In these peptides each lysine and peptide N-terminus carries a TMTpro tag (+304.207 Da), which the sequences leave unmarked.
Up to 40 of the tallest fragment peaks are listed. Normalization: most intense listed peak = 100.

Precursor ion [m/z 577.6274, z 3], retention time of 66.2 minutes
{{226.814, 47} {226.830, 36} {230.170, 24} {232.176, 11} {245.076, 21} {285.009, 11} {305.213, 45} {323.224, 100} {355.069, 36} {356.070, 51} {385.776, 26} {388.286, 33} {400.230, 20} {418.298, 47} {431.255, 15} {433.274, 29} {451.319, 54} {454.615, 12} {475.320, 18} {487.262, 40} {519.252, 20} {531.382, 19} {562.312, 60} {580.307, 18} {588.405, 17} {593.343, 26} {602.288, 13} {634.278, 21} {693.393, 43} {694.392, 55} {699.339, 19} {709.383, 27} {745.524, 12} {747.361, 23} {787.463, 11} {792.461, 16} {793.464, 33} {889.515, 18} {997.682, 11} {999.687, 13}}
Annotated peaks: y4 at 519.25, y5 at 634.28, y6 at 747.36, b1 at 433.27, b2 at 562.31, b3 at 709.38, intact tag at 305.21
Matches:
- QEFFQIDENTR: 99%
PTMs: only the fixed ones
Precursor error: +0.4 ppm
Precursor neutral mass: 1729.860 Da
Order taken from the database: F4-Q5, E8-R11

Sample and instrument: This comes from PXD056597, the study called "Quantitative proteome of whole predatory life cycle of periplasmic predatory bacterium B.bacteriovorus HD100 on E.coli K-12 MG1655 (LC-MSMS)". Organism of origin: Bdellovibrio bacteriovorus HD100. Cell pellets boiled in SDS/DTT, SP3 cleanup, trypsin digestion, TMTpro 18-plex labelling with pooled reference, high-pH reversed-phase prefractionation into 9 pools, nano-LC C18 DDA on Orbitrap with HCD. Experimental condition: strain: HD100 and K-12 MG1655; material: cell pellet; genotype: wild type; medium: Ca/HEPES buffer. The proteins had been digested by trypsin. Which instrument? Orbitrap Fusion Lumos.